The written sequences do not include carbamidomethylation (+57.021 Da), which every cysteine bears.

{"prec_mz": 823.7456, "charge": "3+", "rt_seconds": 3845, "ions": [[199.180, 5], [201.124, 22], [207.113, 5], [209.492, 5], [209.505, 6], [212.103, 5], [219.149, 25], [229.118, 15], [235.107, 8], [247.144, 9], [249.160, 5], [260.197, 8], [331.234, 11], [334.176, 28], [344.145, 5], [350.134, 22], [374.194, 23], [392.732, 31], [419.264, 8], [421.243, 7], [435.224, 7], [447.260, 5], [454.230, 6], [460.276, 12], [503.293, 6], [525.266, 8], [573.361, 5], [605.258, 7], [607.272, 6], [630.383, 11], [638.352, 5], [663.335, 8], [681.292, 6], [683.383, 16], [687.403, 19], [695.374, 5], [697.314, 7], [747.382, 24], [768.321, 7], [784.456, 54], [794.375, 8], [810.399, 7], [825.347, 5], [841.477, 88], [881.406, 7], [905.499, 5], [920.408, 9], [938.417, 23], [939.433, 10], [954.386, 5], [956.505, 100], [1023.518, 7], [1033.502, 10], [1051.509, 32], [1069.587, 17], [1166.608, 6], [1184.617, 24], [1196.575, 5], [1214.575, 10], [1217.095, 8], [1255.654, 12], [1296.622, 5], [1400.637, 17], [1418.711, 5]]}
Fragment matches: 260.197 -> y2 +IK, 331.234 -> y3 +A, 460.276 -> y4 +E, 573.361 -> y5 +L, 630.383 -> y6 +G, 687.403 -> y7 +G, 784.456 -> y8 +P, 392.732 -> y8++, 841.477 -> y9 +G, 421.243 -> y9++, 956.505 -> y10 +D, 1069.587 -> y11 +I, 1184.617 -> y12 +D, 1255.654 -> y13 +A, 1418.711 -> y14 +Y, 334.176 -> b3 +IGY, 447.260 -> b4 +I, 663.335 -> b6 +TD, 794.375 -> b7 +M, 881.406 -> b8 +S, 1051.509 -> b10 +GL, 1214.575 -> b11 +Y, 1400.637 -> b13 +AD, 1166.608 -> y12-H2O, 1033.502 -> b10-H2O, 1196.575 -> b11-H2O, 419.264 -> a4, 1023.518 -> a10, 201.124 -> internal DI-CO, 207.113 -> internal YA-CO, 212.103 -> internal GPG, 229.118 -> internal DI, 235.107 -> internal YA, 344.145 -> internal DID, 350.134 -> internal YAD, 435.224 -> internal GYIT, 454.230 -> internal PGGLE, 525.266 -> internal PGGLEA
Candidates, best first:
* IGYITDMSGLYADIDGPGGLEAIK (confident)
Chemical formula: C110H173N25O37S; Precursor error: +0.2 ppm; Intensity explained: 73%; Cleavages seen: 18 of 23; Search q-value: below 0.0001; Source protein: ABC transporter substrate-binding protein (H16_A3660, Q0K5K4); Protein positions: 33-56; Neutral mass: 2468.215 Da; Order not shown by the fragments: I1-Y3, T5-D6, G9-L10, I23-K24

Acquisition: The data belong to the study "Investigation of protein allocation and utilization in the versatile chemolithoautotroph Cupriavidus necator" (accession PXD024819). The analysed material came from Cupriavidus necator H16. The digest was prepared with trypsin. Instrument: Q Exactive HF (fragmentation by HCD).